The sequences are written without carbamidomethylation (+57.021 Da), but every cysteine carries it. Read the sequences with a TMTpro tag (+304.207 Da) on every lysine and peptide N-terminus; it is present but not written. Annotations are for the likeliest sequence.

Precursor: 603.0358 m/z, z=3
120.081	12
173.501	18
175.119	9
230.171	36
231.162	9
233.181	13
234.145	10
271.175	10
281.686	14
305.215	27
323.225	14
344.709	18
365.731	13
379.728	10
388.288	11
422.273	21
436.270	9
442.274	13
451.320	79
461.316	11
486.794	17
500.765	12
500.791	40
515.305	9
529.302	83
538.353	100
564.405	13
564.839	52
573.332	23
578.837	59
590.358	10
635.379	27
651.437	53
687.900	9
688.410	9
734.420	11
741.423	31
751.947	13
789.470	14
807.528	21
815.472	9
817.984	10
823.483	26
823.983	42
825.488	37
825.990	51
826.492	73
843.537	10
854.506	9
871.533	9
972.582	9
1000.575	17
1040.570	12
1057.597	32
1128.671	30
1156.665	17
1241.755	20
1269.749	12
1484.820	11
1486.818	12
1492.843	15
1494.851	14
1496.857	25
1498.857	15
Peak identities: b1++ (231.16), whole tag (305.22), b4++ (379.73), b5++ (436.27), y1 (451.32), b1 (461.32), b6++ (500.79), b7++ (529.30), y2 (538.35), b2-NH3 (573.33), b8++ (578.84), b2 (590.36), b9++ (635.38), y3 (651.44), b4-NH3 (741.42), y5 (807.53), a5 (843.54), b5-NH3 (854.51), b5 (871.53), a6 (972.58), b6 (1000.58), b7-NH3 (1040.57), b7 (1057.60), a8 (1128.67), b8 (1156.67), a9 (1241.76), b9 (1269.75)
Putative IDs:
1. REPALEGVLSK, secure, 99%
PTMs: only the fixed ones
Molecular formula: C68[13C]14H141N17[15N]4O23
Monoisotopic mass: 1806.0860 Da
Share of listed intensity explained: 52%
Cleavages seen: 9 of 10
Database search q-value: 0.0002
Neutral mass: 1806.086 Da
Order not fixed by the main ion series: P3-A4

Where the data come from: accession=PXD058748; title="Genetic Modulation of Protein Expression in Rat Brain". Species: Rattus norvegicus. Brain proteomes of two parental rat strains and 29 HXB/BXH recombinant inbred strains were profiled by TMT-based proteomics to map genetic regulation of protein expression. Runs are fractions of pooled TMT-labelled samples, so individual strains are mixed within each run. Experimental condition: material: whole brain. enzyme=trypsin. Instrument: Orbitrap Fusion, HCD.